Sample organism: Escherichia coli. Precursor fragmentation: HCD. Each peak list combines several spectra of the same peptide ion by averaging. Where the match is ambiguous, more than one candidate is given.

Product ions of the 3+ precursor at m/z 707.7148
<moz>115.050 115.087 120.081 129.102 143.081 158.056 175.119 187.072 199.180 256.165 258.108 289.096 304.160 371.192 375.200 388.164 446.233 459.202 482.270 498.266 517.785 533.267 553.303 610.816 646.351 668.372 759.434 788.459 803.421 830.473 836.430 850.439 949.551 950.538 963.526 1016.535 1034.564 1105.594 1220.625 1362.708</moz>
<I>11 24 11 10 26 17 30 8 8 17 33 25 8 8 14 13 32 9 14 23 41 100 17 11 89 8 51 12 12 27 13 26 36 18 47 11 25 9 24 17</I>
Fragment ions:
175.119  y1+
304.160  y2+
375.200  y3+
446.233  y4+
533.267  y5+
646.351  y6+
759.434  y7+
830.473  y8+
1016.535  y10+
143.081  b1+
256.165  b2+
850.439  b8+
963.526  b9+
482.270  b9++
1034.564  b10+
517.785  b10++
1105.594  b11+
553.303  b11++
1220.625  b12+
610.816  b12++
1362.708  b14+
115.087  a1+
187.072  internal-AD
258.108  internal-AAD
371.192  internal-LAAD
Potential peptides: {"[+43.0058]-VLESLHGALAADAALLSAAER": "confident"}
Formula: C91H153N27O31
Explained intensity: 76%
Source protein: Chaperone protein HscA (hscA, P0A6Z1)
Stretches of unproven order: E3-A8